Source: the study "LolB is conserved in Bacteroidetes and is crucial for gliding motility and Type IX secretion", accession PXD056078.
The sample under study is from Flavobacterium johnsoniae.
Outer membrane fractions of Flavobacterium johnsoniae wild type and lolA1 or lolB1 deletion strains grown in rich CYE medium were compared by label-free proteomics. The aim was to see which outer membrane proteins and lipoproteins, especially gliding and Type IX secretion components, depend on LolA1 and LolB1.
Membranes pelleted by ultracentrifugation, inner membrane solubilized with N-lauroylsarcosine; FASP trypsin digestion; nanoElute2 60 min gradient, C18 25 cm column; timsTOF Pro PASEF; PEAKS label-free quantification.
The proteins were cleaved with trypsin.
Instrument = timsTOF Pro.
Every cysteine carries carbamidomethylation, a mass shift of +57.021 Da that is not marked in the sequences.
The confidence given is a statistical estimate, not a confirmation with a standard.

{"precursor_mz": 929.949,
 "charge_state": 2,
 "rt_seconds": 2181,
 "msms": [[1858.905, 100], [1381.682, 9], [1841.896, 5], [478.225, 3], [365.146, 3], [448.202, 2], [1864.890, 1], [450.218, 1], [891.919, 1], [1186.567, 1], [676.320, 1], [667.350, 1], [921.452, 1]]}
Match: SYNLPVGAHLMVEN(deam)GEK [0.80]
Precursor neutral mass: 1857.883 Da
Peak labels: 448.202 (y4); 676.320 (y6); 1381.682 (y13); 365.146 (b3); 478.225 (b4); 921.452 (precursor-NH3++); 1858.905 (precursor)